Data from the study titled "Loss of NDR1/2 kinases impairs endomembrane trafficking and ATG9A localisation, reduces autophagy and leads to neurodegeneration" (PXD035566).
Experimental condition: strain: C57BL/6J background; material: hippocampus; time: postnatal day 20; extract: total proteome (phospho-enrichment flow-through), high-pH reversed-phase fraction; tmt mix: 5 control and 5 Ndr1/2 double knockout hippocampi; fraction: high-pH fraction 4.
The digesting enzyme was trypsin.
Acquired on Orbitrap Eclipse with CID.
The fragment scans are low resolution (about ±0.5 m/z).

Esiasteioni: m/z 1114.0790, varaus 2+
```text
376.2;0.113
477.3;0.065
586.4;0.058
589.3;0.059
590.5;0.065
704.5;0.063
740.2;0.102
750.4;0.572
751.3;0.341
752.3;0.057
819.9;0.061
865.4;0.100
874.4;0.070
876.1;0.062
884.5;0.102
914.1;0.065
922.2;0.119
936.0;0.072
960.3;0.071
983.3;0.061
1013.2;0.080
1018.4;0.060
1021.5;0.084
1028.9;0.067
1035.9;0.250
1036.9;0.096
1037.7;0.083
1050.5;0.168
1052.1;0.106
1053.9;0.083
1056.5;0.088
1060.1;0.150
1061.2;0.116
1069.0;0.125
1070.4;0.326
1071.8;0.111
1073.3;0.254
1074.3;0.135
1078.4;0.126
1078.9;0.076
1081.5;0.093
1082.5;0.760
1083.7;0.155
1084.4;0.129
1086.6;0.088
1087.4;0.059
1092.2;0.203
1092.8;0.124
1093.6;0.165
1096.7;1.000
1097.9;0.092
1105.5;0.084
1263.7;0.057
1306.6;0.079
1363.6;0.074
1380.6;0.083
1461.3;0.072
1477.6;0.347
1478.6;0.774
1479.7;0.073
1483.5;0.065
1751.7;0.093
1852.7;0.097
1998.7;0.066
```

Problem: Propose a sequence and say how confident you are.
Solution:
1) [TMT6plex]-GSSQREFNGLGDC[Carbamidomethyl]LTK[TMT6plex]: secure, 99%

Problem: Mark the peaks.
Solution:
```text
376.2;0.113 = y1
477.3;0.065 = y2
586.4;0.058 = ?
589.3;0.059 = b4
590.5;0.065 = y3
704.5;0.063 = ?
740.2;0.102 = ?
750.4;0.572 = y4
751.3;0.341 = y4 isotope
752.3;0.057 = ?
819.9;0.061 = y12^2+
865.4;0.100 = y5
874.4;0.070 = b6
876.1;0.062 = ?
884.5;0.102 = ?
914.1;0.065 = ?
922.2;0.119 = y6
936.0;0.072 = ?
960.3;0.071 = ?
983.3;0.061 = ?
1013.2;0.080 = ?
1018.4;0.060 = y7-NH3
1021.5;0.084 = b7
1028.9;0.067 = ?
1035.9;0.250 = ?
1036.9;0.096 = ?
1037.7;0.083 = ?
1050.5;0.168 = ?
1052.1;0.106 = ?
1053.9;0.083 = ?
1056.5;0.088 = ?
1060.1;0.150 = ?
1061.2;0.116 = ?
1069.0;0.125 = ?
1070.4;0.326 = ?
1071.8;0.111 = ?
1073.3;0.254 = ?
1074.3;0.135 = ?
1078.4;0.126 = ?
1078.9;0.076 = ?
1081.5;0.093 = ?
1082.5;0.760 = ?
1083.7;0.155 = ?
1084.4;0.129 = ?
1086.6;0.088 = ?
1087.4;0.059 = ?
1092.2;0.203 = ?
1092.8;0.124 = y8
1093.6;0.165 = ?
1096.7;1.000 = ?
1097.9;0.092 = ?
1105.5;0.084 = ?
1263.7;0.057 = ?
1306.6;0.079 = ?
1363.6;0.074 = ?
1380.6;0.083 = ?
1461.3;0.072 = ?
1477.6;0.347 = b12
1478.6;0.774 = ?
1479.7;0.073 = ?
1483.5;0.065 = ?
1751.7;0.093 = ?
1852.7;0.097 = ?
1998.7;0.066 = ?
```

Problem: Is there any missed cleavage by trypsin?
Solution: 1 skipped, after R5.

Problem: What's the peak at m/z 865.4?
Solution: The identity of the m/z 865.4 peak is y5: the last 5 residues (DCLTK), charge 1+.

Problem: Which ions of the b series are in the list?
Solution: b4, b6, b7 and b12.

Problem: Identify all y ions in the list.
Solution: y1, y2, y3, y4, y5, y6, y8 and y12.